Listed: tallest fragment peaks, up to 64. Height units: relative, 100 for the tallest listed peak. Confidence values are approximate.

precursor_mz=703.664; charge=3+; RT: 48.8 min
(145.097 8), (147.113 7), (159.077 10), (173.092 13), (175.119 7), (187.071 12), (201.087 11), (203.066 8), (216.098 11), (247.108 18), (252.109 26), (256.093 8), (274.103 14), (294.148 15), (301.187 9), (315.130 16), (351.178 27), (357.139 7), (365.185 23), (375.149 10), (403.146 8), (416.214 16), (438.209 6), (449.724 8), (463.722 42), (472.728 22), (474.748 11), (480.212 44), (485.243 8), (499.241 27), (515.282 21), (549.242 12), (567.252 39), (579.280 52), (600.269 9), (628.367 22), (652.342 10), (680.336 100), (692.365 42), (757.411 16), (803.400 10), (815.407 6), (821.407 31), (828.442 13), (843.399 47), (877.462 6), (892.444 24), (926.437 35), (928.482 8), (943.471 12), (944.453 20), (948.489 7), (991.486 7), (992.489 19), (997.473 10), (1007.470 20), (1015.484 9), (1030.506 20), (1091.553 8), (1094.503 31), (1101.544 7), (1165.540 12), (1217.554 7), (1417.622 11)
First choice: NHVSEIYTASDAEIVDAM(ox)K
Confidence: 99%
Modifications: oxidation on M18; Monoisotopic mass: 2107.9732 Da; Bonds covered: 17 of 18; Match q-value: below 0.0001; Organism: Paracoccus denitrificans; Measured neutral mass: 2107.970 Da
Annotated peaks:
147.113,y1
294.148,y2
365.185,y3
480.212,y4
579.280,y5
692.365,y6
821.407,y7
892.444,y8
1007.470,y9
1094.503,y10
1165.540,y11
252.109,b2
351.178,b3
438.209,b4
567.252,b5
680.336,b6
843.399,b7
944.453,b8
472.728,b8 2+
1015.484,b9
1217.554,b11
1417.622,b13
301.187,y3-CH4SO
416.214,y4-CH4SO
515.282,y5-CH4SO
628.367,y6-CH4SO
757.411,y7-CH4SO
803.400,y7-H2O
828.442,y8-CH4SO
943.471,y9-CH4SO
1030.506,y10-CH4SO
1101.544,y11-CH4SO
549.242,b5-H2O
926.437,b8-H2O
463.722,b8-H2O 2+
997.473,b9-H2O
499.241,b9-H2O 2+
600.269,b11-H2O 2+
652.342,a6
815.407,a7
145.097,internal-TA-CO
159.077,internal-AS
173.092,internal-TA
187.071,internal-DA
201.087,internal-AE
203.066,internal-SD
256.093,internal-ASD-H2O
274.103,internal-ASD
375.149,internal-TASD
403.146,internal-SDAE

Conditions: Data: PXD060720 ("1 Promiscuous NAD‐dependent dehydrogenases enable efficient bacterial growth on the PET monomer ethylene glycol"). Species: Paracoccus denitrificans SD1. Sample details: material: cells. For digestion, trypsin was used. Fragment spectra were generated by HCD and measured on Orbitrap Exploris 480.